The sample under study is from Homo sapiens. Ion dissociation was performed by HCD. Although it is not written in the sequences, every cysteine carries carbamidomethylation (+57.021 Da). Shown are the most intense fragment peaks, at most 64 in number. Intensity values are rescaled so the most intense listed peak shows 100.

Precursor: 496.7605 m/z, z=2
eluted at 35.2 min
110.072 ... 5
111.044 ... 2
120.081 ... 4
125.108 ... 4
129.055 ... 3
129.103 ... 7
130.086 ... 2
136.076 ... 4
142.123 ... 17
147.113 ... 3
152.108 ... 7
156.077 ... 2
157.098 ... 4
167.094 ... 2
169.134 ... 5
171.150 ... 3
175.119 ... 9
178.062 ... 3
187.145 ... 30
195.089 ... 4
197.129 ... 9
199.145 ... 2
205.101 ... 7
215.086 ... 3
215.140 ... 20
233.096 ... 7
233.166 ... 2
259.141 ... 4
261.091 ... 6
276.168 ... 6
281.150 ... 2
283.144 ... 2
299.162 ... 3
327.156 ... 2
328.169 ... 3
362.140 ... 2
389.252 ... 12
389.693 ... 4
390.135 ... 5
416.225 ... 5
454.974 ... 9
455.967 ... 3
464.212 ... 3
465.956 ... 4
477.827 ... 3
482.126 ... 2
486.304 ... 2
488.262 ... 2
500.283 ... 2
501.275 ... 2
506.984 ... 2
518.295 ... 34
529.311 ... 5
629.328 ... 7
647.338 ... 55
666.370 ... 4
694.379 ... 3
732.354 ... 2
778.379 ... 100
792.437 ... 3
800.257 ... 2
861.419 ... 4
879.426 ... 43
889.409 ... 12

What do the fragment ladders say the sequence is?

The precursor m/z of 496.7605 at charge 2+ translates to a neutral mass of 991.506 Da.

y series, C-terminal residue first, counted from water plus a proton (19.018):
y1 175.119: +156.101 = R
y2 276.168: +101.049 = T
y3 389.252: +113.084 = L/I
y4 518.295: +129.043 = E
y5 647.338: +129.043 = E
y6 778.379: +131.041 = M
y7 879.426: +101.047 = T
Delta mass, final y ion to intact peptide (MH+): 113.09 = L/I

Result: LTMEEITR, 991.501 Da (calculated). These steps cannot tell L from I.

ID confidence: firm
Peak labels:
m/z 175.119: y1
m/z 187.145: a2
m/z 197.129: b2-H2O
m/z 205.101: int TM-CO
m/z 215.086: int TM-H2O
m/z 215.140: b2
m/z 233.096: int TM
m/z 259.141: y2-NH3
m/z 261.091: int ME
m/z 276.168: y2
m/z 328.169: b3-H2O
m/z 362.140: int TME
m/z 389.252: y3
m/z 389.693: y6 2+
m/z 390.135: int MEE
m/z 500.283: y4-H2O
m/z 518.295: y4
m/z 629.328: y5-H2O
m/z 647.338: y5
m/z 778.379: y6
m/z 861.419: y7-H2O
m/z 879.426: y7